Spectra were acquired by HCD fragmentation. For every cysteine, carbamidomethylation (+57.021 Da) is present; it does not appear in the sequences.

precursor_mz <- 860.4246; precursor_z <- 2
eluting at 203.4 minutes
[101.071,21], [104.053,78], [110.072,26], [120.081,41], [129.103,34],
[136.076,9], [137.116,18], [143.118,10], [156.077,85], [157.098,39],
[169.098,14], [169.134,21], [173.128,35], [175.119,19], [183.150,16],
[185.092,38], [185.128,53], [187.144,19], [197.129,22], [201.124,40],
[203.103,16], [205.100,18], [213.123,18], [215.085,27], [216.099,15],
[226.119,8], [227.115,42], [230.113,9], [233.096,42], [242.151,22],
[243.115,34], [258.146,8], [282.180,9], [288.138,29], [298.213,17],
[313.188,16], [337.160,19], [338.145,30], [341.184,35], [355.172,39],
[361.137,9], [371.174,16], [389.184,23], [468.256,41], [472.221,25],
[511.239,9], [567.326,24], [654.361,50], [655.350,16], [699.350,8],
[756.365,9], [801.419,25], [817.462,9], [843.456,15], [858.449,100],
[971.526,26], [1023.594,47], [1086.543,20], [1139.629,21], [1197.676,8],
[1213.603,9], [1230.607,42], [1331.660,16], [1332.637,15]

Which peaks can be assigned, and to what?
156.08 is y1 +H, 227.12 is y2 +A, 355.17 is y3 +Q, 468.26 is y4 +I, 567.33 is y5 +V, 654.36 is y6 +S, 801.42 is y7 +F, 858.45 is y8 +G, 971.53 is y9 +I, 1086.54 is y10 +D, 1230.61 is y12 +GS, 1331.66 is y13 +T, 157.10 is b2 +GV, 288.14 is b3 +M, 389.18 is b4 +T, 337.16 is y3-H2O, 338.15 is y3-NH3, 1213.60 is y12-NH3, 371.17 is b4-H2O, 472.22 is b5-H2O, 129.10 is a2, 185.09 is TT-H2O internal, 203.10 is TT internal, 205.10 is MT-CO internal, 215.09 is MT-H2O internal, 233.10 is MT internal, 242.15 is IQ internal, 313.19 is IQA internal, 361.14 is TGSD internal, 101.07 is Q immonium, 104.05 is M immonium, 110.07 is H immonium, 120.08 is F immonium

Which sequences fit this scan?
GVMTTGSDIGFSVIQAH
Posterior probability: 99%